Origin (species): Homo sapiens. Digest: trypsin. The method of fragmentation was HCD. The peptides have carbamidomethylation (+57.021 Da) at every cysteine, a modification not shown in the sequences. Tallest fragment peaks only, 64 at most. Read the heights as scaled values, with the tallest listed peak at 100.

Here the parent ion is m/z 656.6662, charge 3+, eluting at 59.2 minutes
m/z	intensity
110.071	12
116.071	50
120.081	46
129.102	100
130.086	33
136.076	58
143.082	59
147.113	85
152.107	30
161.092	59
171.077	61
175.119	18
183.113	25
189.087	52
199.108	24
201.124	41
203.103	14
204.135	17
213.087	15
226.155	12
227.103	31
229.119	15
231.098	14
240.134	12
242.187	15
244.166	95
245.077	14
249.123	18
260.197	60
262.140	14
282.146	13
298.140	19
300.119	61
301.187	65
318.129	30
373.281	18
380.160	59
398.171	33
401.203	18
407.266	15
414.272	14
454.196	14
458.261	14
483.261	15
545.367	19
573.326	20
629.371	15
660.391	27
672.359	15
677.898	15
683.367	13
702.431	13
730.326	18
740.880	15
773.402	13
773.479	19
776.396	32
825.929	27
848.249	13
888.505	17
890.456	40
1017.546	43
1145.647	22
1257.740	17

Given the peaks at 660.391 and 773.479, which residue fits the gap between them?
The two peaks differ by 113.088; this matches leucine or isoleucine (L/I), residue mass 113.084.

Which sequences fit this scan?
STEVAN(deam)GYKEDIDTALLK
Conf.: 0.99

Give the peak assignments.
129.102,y1-H2O
147.113,y1
300.119,b3-H2O
171.077,b2-H2O
260.197,y2
161.092,a2
136.076,immonium Y
189.087,b2
1017.546,y9
201.124,internal EV-CO
890.456,y16²⁺
130.086,y1-NH3
776.396,y14²⁺
318.129,b3
660.391,y6
825.929,y15²⁺
1145.647,y10
573.326,y10²⁺
545.367,y5
773.479,y7
373.281,y3
401.203,internal TEVA
888.505,y8
242.187,y2-H2O
740.880,y13²⁺
213.087,internal TE-H2O
229.119,internal EV
231.098,internal TE
245.077,internal ED
203.103,internal TE-CO
683.367,y12²⁺

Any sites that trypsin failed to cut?
1 altogether: after K9.

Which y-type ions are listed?
y1, y2, y3, y5, y6, y7, y8, y9, y10, y12, y13, y14, y15 and y16.